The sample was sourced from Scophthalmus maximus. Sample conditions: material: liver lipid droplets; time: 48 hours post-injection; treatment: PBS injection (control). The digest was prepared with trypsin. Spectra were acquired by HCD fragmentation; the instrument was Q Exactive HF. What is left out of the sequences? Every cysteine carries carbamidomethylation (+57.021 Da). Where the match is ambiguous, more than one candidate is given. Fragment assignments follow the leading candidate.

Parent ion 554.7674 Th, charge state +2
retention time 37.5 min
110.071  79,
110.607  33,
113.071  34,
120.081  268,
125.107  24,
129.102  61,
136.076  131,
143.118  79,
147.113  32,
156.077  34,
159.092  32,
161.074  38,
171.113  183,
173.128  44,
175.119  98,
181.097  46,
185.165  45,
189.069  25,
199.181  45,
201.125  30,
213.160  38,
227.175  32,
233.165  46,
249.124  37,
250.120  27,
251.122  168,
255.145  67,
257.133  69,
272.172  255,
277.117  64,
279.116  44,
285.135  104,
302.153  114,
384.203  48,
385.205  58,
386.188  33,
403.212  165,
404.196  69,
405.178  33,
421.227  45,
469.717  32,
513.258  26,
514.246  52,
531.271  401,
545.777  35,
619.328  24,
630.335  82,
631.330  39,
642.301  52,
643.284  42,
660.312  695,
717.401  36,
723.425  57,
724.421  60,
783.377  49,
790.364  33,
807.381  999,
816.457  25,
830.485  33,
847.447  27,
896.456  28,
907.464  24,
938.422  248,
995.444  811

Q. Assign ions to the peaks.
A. 175.119 is y1 +R, 272.172 is y2 +P, 403.212 is y3 +M, 531.271 is y4 +Q, 660.312 is y5 +E, 807.381 is y6 +F, 404.196 is y6++, 938.422 is y7 +M, 469.717 is y7++, 995.444 is y8 +G, 171.113 is b2 +LG, 302.153 is b3 +M, 255.145 is y2-NH3, 386.188 is y3-NH3, 513.258 is y4-H2O, 514.246 is y4-NH3, 642.301 is y5-H2O, 643.284 is y5-NH3, 143.118 is a2, 161.074 is int. GM-CO, 189.069 is int. GM, 249.124 is int. FE-CO, 251.122 is int. MF-CO, 277.117 is int. FE, 279.116 is int. MF, 405.178 is int. FEQ, 120.081 is imm. F

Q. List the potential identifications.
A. LGMFEQMPR, probability 99%

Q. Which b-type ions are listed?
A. b2 and b3.

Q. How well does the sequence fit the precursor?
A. Since the calculated m/z is 554.7675, the error works out to -0.2 ppm.

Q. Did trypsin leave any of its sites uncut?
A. Count: 0.

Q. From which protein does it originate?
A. Amine oxidase (F2P81_014458, A0A6A4SJ03), residues 1461 to 1469; the same sequence is also encoded elsewhere (other genes: 1).